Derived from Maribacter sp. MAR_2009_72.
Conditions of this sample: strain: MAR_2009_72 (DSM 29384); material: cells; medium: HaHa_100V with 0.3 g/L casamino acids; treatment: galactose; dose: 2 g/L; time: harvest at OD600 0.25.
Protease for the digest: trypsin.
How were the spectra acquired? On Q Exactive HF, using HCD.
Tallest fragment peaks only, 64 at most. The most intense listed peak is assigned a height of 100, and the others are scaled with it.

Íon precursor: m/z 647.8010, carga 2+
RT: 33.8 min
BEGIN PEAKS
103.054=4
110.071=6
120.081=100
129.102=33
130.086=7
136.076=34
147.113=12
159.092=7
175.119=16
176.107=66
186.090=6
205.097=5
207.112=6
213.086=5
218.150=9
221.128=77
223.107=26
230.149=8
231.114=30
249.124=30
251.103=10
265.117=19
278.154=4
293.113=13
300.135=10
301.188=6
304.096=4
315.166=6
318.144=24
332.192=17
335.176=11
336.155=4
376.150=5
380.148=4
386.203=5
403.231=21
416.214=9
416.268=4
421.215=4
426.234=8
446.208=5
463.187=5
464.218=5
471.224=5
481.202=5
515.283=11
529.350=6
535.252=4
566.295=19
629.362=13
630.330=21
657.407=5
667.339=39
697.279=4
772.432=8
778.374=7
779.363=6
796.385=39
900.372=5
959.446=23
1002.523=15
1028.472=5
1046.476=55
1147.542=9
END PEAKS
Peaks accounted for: 120.081 = immonium F, 129.102 = y1-H2O, 130.086 = y1-NH3, 136.076 = immonium Y, 147.113 = y1, 218.150 = y2, 221.128 = a2, 223.107 = int(SY-CO), 231.114 = b2-H2O, 249.124 = b2, 251.103 = int(SY), 265.117 = int(TY), 293.113 = int(YE), 315.166 = y3-NH3, 318.144 = b3-H2O, 332.192 = y3, 336.155 = b3, 380.148 = int(SYE), 386.203 = y4-NH3, 403.231 = y4, 471.224 = y8-H2O++, 481.202 = b4-H2O, 566.295 = y5, 667.339 = y6, 778.374 = y7-H2O, 779.363 = y7-NH3, 796.385 = y7, 959.446 = y8, 1028.472 = y9-H2O, 1046.476 = y9
Potential peptides: {"FTSYETYANAK": "99%"}
Modifications: none; Calculated mass: 1293.5877 Da; Bonds covered: 9 of 10